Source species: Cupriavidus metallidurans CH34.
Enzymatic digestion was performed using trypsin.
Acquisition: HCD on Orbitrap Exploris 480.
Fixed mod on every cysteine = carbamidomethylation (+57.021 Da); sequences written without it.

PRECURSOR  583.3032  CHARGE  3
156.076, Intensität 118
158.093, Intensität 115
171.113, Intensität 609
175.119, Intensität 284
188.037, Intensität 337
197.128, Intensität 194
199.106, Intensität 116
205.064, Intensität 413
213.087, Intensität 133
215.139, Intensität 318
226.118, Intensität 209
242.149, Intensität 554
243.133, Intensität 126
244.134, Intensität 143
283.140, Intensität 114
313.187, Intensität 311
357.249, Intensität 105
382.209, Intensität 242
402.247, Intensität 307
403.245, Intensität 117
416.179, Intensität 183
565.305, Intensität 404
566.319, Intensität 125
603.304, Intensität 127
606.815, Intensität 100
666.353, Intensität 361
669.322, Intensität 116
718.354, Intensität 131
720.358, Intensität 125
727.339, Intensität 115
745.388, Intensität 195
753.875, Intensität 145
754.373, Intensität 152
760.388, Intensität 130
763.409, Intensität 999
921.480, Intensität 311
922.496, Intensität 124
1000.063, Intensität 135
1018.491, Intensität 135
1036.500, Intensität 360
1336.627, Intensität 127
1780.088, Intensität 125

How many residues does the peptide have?
18 amino acid residues.

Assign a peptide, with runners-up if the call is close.
AAVAVGDKDGTPTYGVAR (near certain)

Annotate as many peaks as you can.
{"y1-17": 158.093, "int AV": 171.113, "y1": 175.119, "int TP": 199.106, "b3": 242.149, "b4": 313.187, "y7^2": 382.209, "y4": 402.247, "int GDKD": 416.179, "y5": 565.305, "y6": 666.353, "y14^2": 718.354, "y7-18": 745.388, "y15^2": 753.875, "y15^2 iso1": 754.373, "y7": 763.409, "y9": 921.480, "y10-18": 1018.491, "y10": 1036.500, "y13": 1336.627}